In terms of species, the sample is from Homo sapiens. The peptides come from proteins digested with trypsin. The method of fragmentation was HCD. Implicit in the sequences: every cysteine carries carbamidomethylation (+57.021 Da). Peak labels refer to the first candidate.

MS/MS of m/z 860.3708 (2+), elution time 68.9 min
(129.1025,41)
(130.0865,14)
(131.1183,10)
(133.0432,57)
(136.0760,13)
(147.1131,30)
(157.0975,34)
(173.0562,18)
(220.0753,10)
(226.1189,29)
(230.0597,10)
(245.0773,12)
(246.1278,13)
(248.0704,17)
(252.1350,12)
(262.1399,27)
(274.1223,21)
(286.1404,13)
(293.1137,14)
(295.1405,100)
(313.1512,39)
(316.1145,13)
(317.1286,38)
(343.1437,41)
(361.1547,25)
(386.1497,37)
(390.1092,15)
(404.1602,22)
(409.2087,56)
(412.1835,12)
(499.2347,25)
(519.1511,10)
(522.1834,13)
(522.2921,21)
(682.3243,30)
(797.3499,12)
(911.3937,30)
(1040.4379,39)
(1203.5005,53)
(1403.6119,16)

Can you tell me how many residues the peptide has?
13 residues.

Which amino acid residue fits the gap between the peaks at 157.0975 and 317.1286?
Taking the difference yields 160.0311, in agreement with cysteine (C) with carbamidomethylation, residue mass 160.0306.

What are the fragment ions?
y1 +K 147.1131, y2 +D 262.1399, y3 +F 409.2087, y4 +I 522.2921, y5 +C 682.3243, y6 +D 797.3499, y7 +N 911.3937, y8 +E 1040.4379, y9 +Y 1203.5005, y11 +SL 1403.6119, b1 +[Carbamyl]-L 157.0975, b2 +C 317.1286, b3 +S 404.1602, y1-NH3 130.0865, b3-H2O 386.1497, b4-H2O 499.2347, a1 129.1025, internal CS-CO 220.0753, internal CS-H2O 230.0597, internal CI-CO 246.1278, internal CS 248.0704, internal CI 274.1223, internal YE 293.1137, internal CSL-H2O 343.1437, internal CSL 361.1547, internal NDC 390.1092, internal ENDC 519.1511, internal YEND 522.1834, imm. C(cam) 133.0432, imm. Y 136.0760

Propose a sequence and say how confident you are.
* [Carbamyl]-LCSLYENDCIFDK - 0.99

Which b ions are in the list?
b1, b2 and b3.

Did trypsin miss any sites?
No site was missed.

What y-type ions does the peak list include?
y1, y2, y3, y4, y5, y6, y7, y8, y9 and y11.